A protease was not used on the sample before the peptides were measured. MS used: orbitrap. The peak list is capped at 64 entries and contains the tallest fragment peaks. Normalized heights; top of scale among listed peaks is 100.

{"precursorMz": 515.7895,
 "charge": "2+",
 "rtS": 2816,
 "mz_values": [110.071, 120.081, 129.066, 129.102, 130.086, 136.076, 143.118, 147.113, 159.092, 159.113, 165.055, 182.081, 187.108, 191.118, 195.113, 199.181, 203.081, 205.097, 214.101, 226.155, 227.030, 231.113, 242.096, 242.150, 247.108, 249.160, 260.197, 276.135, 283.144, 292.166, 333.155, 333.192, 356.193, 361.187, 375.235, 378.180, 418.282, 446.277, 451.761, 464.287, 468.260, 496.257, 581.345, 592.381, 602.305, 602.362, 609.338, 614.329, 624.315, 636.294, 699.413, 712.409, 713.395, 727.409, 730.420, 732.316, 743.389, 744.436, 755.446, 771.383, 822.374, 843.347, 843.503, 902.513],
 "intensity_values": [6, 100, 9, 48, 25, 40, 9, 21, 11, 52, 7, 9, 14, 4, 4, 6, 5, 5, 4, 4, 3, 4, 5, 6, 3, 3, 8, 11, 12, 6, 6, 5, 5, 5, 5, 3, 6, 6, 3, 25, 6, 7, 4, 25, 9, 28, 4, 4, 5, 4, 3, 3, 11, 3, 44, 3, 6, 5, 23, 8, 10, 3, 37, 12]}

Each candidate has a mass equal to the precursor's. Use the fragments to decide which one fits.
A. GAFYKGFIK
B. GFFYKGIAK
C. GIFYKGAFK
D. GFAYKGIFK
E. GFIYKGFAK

It's A: GAFYKGFIK.

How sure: 99%
Annotation: 147.113 = y1, 260.197 = y2, 464.287 = y4, 592.381 = y5, 755.446 = y6, 902.513 = y7, 451.761 = y7++, 129.066 = b2, 276.135 = b3, 624.315 = b6, 771.383 = b7, 129.102 = y1-H2O, 130.086 = y1-NH3, 446.277 = y4-H2O, 743.389 = a7, 205.097 = int GF, 292.166 = int YK, 333.192 = int KGF, 496.257 = int FYKG, 120.081 = F immonium, 136.076 = Y immonium